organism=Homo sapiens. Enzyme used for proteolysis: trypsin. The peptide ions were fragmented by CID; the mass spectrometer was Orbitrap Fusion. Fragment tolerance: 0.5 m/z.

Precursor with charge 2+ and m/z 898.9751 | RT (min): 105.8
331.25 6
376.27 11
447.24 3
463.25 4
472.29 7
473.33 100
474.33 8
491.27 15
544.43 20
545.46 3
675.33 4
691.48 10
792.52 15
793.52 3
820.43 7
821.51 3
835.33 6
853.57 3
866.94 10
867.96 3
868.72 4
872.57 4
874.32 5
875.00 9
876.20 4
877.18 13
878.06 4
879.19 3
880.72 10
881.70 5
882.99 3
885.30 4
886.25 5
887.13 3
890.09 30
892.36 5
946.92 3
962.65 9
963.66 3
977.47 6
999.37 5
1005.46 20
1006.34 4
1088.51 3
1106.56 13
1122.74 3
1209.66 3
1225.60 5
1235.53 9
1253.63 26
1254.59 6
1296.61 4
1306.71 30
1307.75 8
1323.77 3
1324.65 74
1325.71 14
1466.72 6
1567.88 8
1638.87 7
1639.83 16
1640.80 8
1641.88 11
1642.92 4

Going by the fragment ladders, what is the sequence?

Precursor m/z = 898.9751, charge = 2+, neutral mass = 1795.936 Da.

The y ions, taken from the C-terminus, build up from water plus a proton (19.018):
y1 376.27: +357.25 = K(+229.16)
y2 473.33: +97.06 = P
y3 544.43: +71.10 = A
y4 691.48: +147.05 = F
y5 792.52: +101.04 = T
y7 962.65: +170.13 = a gap, perhaps A + V, or G + L/I
y8 1122.74: +160.09 = C(+57.02)
y9 1209.66: +86.92 = S
y10 1306.71: +97.05 = P
y11 1466.72: +160.01 = C(+57.02)
Going from the last y ion to the whole peptide (MH+): 330.22 = T with the terminal +229.16

b ladder from the N-terminus, baseline proton = 1.007:
b1 331.25: +330.24 = T with the terminal +229.16
b2 491.27: +160.02 = C(+57.02)
b4 675.33: +184.06 = a gap, perhaps A + L/I, or P + S
b5 835.33: +160.00 = C(+57.02)
b6 892.36: +57.03 = G
b7 1005.46: +113.10 = L/I
b8 1106.56: +101.10 = T
b9 1253.63: +147.07 = F
b10 1324.65: +71.02 = A
Subtract the last b ion from the whole peptide (MH+, less water): 454.28 = a gap, perhaps K(+229.16) + P

Spectrum assigned to (+229.16)-TC(+57.02)PSC(+57.02)GITFAPK(+229.16) (calc. 1795.937 Da). The steps do not tell L from I, so the letters chosen there are not shown by the ladders.

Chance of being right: 99%
Annotated peaks: 376.27 = y1 | 473.33 = y2 | 544.43 = y3 | 691.48 = y4 | 792.52 = y5 | 962.65 = y7 | 1122.74 = y8 | 1209.66 = y9 | 1306.71 = y10 | 1466.72 = y11 | 331.25 = b1 | 491.27 = b2 | 675.33 = b4 | 835.33 = b5 | 892.36 = b6 | 1005.46 = b7 | 1106.56 = b8 | 1253.63 = b9 | 1324.65 = b10 | 874.32 = b6-H2O | 1088.51 = b8-H2O | 1235.53 = b9-H2O | 463.25 = a2 | 977.47 = a7 | 1225.60 = a9 | 1296.61 = a10 | 890.09 = precursor-H2O(2+) | 474.33 = y2 13C | 545.46 = y3 13C | 793.52 = y5 13C | 963.66 = y7 13C | 1006.34 = b7 13C | 1254.59 = b9 13C | 1307.75 = y10 13C | 1325.71 = b10 13C